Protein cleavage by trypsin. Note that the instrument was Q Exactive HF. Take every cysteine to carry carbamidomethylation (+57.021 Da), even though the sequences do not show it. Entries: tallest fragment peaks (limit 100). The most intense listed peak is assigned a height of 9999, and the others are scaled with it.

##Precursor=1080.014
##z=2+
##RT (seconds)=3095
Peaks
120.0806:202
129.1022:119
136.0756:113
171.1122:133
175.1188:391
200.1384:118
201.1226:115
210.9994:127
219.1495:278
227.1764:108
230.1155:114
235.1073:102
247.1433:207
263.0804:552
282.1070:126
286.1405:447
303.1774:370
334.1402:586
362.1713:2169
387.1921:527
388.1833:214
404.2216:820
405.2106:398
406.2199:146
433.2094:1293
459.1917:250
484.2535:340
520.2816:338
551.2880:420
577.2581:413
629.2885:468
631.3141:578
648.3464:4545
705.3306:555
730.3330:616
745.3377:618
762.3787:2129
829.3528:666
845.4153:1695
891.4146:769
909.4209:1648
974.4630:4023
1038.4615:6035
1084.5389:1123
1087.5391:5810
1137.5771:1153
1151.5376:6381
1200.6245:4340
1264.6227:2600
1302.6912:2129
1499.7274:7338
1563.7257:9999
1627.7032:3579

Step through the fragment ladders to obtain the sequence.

The precursor m/z of 1080.014 at charge 2+ translates to a neutral mass of 2158.013 Da.

y-ion series, C-terminus onward, starting at 19.018 (water plus a proton):
y1 175.1188: +156.1010 = R
y2 303.1774: +128.0586 = Q
y3 404.2216: +101.0442 = T
y4 551.2880: +147.0664 = F
y5 648.3464: +97.0584 = P
y6 762.3787: +114.0323 = N
y7 909.4209: +147.0422 = M(+15.99)
y8 1038.4615: +129.0406 = E
y9 1151.5376: +113.0761 = L/I
y10 1264.6227: +113.0851 = L/I
MH+ minus the last y ion: 894.40 = an unassigned stretch

b ions read from the N-terminal end; the starting point is a proton (1.007):
b2 247.1433: +246.1360 = a gap that could be F + V
b3 362.1713: +115.0280 = D
b4 433.2094: +71.0381 = A

Given the precursor mass, the b ion at 433.2094 and the y ion at 1264.6227 break bonds that are 462.20 apart: an unassigned stretch

So far the sequence reads (246.1360 Da)DA(462.20 Da)LLEM[Oxidation]NPFTQR, with masses in place of the unread parts. Each L may be isoleucine.

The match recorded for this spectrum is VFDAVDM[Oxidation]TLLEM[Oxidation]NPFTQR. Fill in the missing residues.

Gap 246.1360 -> VF (246.137)
Gap 462.20 -> VDM[Oxidation]T (462.178)
The peptide's calculated mass is 2158.007 Da.

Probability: 99%
Ion assignments: {"y9": 1151.5376, "y8": 1038.4615, "y5": 648.3464, "y10-CH4SO": 1200.6245, "y8-CH4SO": 974.4630, "y10": 1264.6227, "b3": 362.1713, "y6": 762.3787, "y7": 909.4209, "b4": 433.2094, "y3": 404.2216, "y7-H2O": 891.4146, "b7-CH4SO": 730.3330, "int. FDA": 334.1402, "y5-NH3": 631.3141, "y3-NH3": 387.1921, "b6-H2O": 629.2885, "int. DAV": 286.1405, "y4": 551.2880, "a4": 405.2106, "y1": 175.1188, "y2": 303.1774, "a2": 219.1495, "b2": 247.1433, "immonium F": 120.0806}